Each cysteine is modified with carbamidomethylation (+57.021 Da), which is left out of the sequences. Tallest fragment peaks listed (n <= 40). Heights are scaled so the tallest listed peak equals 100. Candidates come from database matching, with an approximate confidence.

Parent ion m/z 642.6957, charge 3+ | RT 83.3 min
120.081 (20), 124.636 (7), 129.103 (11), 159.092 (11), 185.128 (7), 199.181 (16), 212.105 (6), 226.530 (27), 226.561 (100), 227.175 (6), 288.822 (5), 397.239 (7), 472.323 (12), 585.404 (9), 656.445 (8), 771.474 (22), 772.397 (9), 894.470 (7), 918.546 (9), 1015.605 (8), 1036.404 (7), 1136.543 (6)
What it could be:
#1 IAKLDAPDSPFDAIILAR, probability 90%
Modified residues: none
Elemental formula: C88H144N22O26
Theoretical neutral mass: 1925.0622 Da
Share of listed intensity explained: 32%
Backbone bonds with an ion: 7 of 17
Measured neutral mass: 1925.065 Da
Order not shown by the fragments: I1-A2, K3-S9, I15-R18
Ion assignments:
120.081 20 imm. F
124.636 7 ?
129.103 11 ?
159.092 11 ?
185.128 7 b2
199.181 16 ?
212.105 6 ?
226.530 27 ?
226.561 100 ?
227.175 6 ?
288.822 5 ?
397.239 7 ?
472.323 12 y4
585.404 9 y5
656.445 8 y6
771.474 22 y7
772.397 9 ?
894.470 7 b9-NH3
918.546 9 y8
1015.605 8 y9
1036.404 7 ?
1136.543 6 ?

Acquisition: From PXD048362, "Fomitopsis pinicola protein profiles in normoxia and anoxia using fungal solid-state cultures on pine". The origin of the sample is Fomitopsis pinicola. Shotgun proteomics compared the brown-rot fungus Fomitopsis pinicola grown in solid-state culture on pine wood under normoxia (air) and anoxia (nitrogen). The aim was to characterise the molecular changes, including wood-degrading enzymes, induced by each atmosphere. Cleavage enzyme: trypsin. Instrument for these spectra: Orbitrap Exploris 480.